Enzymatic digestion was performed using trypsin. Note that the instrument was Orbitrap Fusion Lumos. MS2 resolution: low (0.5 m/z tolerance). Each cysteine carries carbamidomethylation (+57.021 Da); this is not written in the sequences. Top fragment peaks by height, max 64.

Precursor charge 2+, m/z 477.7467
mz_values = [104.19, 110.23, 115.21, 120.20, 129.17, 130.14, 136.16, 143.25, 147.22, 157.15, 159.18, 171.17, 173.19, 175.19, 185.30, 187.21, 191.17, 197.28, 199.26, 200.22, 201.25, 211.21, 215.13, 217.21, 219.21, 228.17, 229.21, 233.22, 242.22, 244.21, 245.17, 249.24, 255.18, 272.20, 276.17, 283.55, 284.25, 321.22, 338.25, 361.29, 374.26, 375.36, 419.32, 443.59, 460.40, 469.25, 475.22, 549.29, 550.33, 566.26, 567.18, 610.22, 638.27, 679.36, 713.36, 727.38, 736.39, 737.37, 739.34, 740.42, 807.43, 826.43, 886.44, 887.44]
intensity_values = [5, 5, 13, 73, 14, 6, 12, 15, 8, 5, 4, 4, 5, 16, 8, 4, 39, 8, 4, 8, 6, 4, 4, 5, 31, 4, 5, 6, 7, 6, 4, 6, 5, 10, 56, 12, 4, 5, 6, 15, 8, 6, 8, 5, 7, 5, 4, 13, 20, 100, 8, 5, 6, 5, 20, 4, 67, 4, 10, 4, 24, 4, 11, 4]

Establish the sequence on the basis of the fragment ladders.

Precursor: m/z 477.7467; charge: 2+; neutral mass: 953.479 Da.

For the y series, read from the C-terminus and start from water plus a proton (19.018):
y1 175.19: +156.17 = R
y2 338.25: +163.06 = Y
y3 469.25: +131.00 = M
y4 566.26: +97.01 = P
y5 679.36: +113.10 = L/I
y6 736.39: +57.03 = G
y7 807.43: +71.04 = A
End of the y ladder to MH+: 147.06 = F

Reading the b ions from the N-terminus, with a proton (1.007) as the start:
b2 219.21: +218.20 = a mass that would fit A + F, or A + M(+15.99), or M + S
b3 276.17: +56.96 = G

The matching peptide is FAGLPMYR; 953.479 Da is its calculated mass. The ladders do not distinguish L from I.

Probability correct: 99%
Fragment ions:
104.19	imm. M
136.16	imm. Y
157.15	y1-H2O
175.19	y1
191.17	a2
219.21	b2
276.17	b3
283.55	y4++
321.22	y2-NH3
338.25	y2
361.29	a4
469.25	y3
549.29	y4-NH3
566.26	y4
567.18	y4 isotope
679.36	y5
736.39	y6
737.37	y6 isotope
807.43	y7